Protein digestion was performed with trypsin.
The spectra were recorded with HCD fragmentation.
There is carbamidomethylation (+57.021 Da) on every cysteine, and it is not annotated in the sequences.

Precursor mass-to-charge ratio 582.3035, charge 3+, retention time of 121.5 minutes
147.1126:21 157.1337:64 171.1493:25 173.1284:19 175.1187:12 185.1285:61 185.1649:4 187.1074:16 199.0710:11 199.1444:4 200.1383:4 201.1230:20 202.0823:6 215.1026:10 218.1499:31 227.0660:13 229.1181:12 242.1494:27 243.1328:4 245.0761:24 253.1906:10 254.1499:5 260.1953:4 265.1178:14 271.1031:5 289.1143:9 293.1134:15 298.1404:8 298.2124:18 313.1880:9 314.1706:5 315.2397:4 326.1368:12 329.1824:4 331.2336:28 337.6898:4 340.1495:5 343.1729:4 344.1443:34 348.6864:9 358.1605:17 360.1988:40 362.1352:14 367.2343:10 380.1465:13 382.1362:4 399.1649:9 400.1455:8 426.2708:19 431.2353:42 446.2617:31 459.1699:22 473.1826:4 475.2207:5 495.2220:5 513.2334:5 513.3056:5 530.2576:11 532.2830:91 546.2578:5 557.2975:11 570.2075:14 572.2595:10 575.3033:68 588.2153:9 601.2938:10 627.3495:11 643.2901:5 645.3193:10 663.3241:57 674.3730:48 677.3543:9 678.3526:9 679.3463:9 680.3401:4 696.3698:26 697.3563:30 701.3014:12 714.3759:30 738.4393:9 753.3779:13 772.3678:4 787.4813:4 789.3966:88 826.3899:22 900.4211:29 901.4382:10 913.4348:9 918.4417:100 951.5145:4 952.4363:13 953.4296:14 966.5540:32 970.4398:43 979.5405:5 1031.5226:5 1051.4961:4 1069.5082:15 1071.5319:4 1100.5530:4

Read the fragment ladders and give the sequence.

The precursor's neutral mass is 1743.889 Da, given m/z 582.3035 and charge 3+.

Reading the y ions from the C-terminus, with water plus a proton (19.018) as the start:
y1 147.1126: +128.0948 = K
y2 218.1499: +71.0373 = A
y3 331.2336: +113.0837 = L/I
y4 446.2617: +115.0281 = D
y5 575.3033: +129.0416 = E
y6 674.3730: +99.0697 = V
y7 789.3966: +115.0236 = D
y8 918.4417: +129.0451 = E
y9 1031.5226: +113.0809 = L/I
From the final y ion to the whole peptide (MH+): 713.37 = a gap of unknown composition

b ions, from the N-terminus, starting at a proton (1.007):
b2 185.1285: +184.1212 = possibly A + L/I
b3 298.2124: +113.0839 = L/I
b4 426.2708: +128.0584 = Q
b5 513.3056: +87.0348 = S
b6 627.3495: +114.0439 = N
b7 714.3759: +87.0264 = S
b ion 1071.5319: +357.1560 = a gap of unknown composition

That gives (184.1212 Da)LQSNSLEDVEDLAK; these steps do not settle the rest. Leu and Ile weigh the same, so both are written L.

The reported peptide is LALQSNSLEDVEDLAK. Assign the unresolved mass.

184.1212 = LA (calculated 184.121)
Total: 1743.889 Da calculated, 1743.889 Da from the precursor.

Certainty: 99%
Explained peaks:
y(1) 147.1126
y(2) 218.1499
y(3) 331.2336
y(4) 446.2617
y(5) 575.3033
y(6) 674.3730
y(6)^2 337.6898
y(7) 789.3966
y(8) 918.4417
y(9) 1031.5226
b(2) 185.1285
b(3) 298.2124
b(4) 426.2708
b(5) 513.3056
b(6) 627.3495
b(7) 714.3759
b(10) 1071.5319
y(2)-H2O 200.1383
y(2)-NH3 201.1230
y(5)-H2O 557.2975
y(7)-NH3 772.3678
y(10)-H2O 1100.5530
b(7)-H2O 696.3698
b(7)-NH3 697.3563
a(2) 157.1337
internal DV-CO 187.1074
internal SN 202.0823
internal DV 215.1026
internal ED-H2O 227.0660
internal VE 229.1181
internal LQ 242.1494
internal LE 243.1328
internal ED 245.0761
internal SNS-H2O 271.1031
internal SNS 289.1143
internal ALQ 313.1880
internal EDV-H2O 326.1368
internal LQS 329.1824
internal LED-H2O 340.1495
internal EDV 344.1443
internal LED 358.1605
internal DVED 459.1699
Probable second peptide in the scan: AIYESLVGSYMTAGQR, charge 3, m/z 582.62; its peaks: y(1) 175.1187, y(3) 360.1988, y(4) 431.2353, y(5) 532.2830, y(6) 663.3241, b(6) 677.3543, y(7) 826.3899, y(9) 970.4398, y(10) 1069.5082